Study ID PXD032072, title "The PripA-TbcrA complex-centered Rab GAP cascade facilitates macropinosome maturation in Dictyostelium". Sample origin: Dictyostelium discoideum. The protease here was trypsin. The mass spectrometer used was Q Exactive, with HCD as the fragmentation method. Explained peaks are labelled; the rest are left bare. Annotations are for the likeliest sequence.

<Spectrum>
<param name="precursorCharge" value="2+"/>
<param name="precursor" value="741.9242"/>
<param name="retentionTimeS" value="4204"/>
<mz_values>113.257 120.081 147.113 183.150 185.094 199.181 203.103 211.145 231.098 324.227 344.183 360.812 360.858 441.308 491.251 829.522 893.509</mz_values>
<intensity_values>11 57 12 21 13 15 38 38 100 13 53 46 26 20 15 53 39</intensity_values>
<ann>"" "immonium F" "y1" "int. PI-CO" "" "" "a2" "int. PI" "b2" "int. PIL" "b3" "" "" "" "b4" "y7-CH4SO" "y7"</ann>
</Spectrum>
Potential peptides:
#1 TELFVPILYIM(ox)K	fairly confident
Monoisotopic mass: 1481.8204 Da | Precursor error: +9.1 ppm | Explained intensity: 77% | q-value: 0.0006 | Source protein: Putative aldehyde dehydrogenase family 7 member A1 homolog (DDB_G0276821, P83401) | Residues: 396-407 | Species: Dictyostelium discoideum | Precursor neutral mass: 1481.834 Da